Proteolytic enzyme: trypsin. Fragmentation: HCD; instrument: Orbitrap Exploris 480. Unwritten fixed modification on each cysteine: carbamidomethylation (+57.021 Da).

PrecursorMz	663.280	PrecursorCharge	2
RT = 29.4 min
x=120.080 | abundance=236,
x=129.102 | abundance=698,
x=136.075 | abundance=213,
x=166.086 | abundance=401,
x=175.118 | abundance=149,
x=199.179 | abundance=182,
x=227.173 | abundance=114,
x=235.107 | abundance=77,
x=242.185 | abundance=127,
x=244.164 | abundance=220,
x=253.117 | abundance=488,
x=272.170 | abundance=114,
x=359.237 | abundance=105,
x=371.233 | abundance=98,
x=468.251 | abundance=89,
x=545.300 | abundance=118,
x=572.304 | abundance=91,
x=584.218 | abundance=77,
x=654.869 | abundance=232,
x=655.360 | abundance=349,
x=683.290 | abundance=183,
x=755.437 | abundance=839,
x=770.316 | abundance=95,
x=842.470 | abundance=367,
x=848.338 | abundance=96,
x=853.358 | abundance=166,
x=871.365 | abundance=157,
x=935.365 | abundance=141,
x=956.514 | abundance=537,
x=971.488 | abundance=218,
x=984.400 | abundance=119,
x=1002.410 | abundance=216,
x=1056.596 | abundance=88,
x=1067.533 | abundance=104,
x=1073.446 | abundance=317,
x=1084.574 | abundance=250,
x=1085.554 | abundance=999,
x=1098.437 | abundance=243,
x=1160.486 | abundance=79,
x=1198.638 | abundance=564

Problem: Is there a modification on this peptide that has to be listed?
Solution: The answer is no.

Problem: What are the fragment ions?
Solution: 166.086 is y1, 253.117 is y2, 584.218 is b6, 683.290 is b7, 770.316 is b8, 871.365 is b9, 1002.410 is b10, 1073.446 is b11, 1160.486 is b12, 235.107 is y2-H2O, 853.358 is b9-H2O, 984.400 is b10-H2O, 120.080 is imm F

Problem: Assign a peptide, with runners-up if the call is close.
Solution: GACASHVSTMASF, probability 0.99

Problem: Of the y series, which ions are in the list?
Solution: y1 and y2.

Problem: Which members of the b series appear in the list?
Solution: b6, b7, b8, b9, b10, b11 and b12.

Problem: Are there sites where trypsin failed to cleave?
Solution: No site was missed.